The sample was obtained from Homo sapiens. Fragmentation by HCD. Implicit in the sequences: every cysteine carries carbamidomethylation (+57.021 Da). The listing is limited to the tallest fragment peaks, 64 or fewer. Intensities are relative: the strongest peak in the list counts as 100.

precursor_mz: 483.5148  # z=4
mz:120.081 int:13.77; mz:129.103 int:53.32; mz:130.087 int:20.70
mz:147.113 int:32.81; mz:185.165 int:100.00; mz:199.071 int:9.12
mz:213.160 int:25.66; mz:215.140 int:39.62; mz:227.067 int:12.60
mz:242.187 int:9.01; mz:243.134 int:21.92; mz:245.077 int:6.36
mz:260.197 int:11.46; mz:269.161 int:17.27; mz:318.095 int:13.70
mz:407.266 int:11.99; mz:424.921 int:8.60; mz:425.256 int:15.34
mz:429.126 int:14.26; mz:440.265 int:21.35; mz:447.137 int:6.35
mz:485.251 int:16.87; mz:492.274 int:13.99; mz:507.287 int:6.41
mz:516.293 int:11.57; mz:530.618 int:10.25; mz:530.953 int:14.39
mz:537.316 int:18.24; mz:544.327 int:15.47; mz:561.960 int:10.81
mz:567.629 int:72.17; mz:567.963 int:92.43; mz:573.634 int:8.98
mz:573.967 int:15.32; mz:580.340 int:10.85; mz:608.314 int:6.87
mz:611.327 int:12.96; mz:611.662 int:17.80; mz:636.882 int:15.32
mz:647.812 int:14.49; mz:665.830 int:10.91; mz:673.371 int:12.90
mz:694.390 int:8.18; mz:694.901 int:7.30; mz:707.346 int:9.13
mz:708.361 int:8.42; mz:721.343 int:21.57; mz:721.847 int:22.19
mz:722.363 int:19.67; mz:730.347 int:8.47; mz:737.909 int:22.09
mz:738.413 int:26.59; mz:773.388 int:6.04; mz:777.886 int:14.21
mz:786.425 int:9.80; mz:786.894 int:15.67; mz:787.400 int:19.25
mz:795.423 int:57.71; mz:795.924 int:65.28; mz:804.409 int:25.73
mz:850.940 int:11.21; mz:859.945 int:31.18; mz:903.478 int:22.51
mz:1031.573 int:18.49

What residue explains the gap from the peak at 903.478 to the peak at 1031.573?
The separation is 128.095, consistent with lysine (K) at residue mass 128.095.

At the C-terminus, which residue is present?
Leucine or isoleucine [L/I].

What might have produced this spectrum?
VLEDSDLKKSDIDEIVL [probable]

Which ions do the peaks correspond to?
* 903.478 = y8
* 1031.573 = y9
* 516.293 = y9++
* 580.340 = y10++
* 636.882 = y11++
* 424.921 = y11+++
* 694.390 = y12++
* 737.909 = y13++
* 492.274 = y13+++
* 795.423 = y14++
* 530.618 = y14+++
* 859.945 = y15++
* 573.634 = y15+++
* 611.327 = y16+++
* 213.160 = b2
* 850.940 = b15++
* 567.629 = b15+++
* 507.287 = y9-H2O++
* 786.425 = y14-H2O++
* 185.165 = a2
* 318.095 = DSD internal
* 447.137 = EDSD internal
* 530.953 = y14+++ isotope
* 567.963 = b15+++ isotope
* 573.967 = y15+++ isotope
* 611.662 = y16+++ isotope
* 738.413 = y13++ isotope
* 795.924 = y14++ isotope

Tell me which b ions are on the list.
b2 and b15.

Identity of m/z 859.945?
m/z 859.945 is labelled y15++, which refers to the last 15 residues (EDSDLKKSDIDEIVL), charge 2+.

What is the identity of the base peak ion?
The peak at m/z 185.165 is the ion a2, which here means the first 2 residues (VL), charge 1+, minus CO.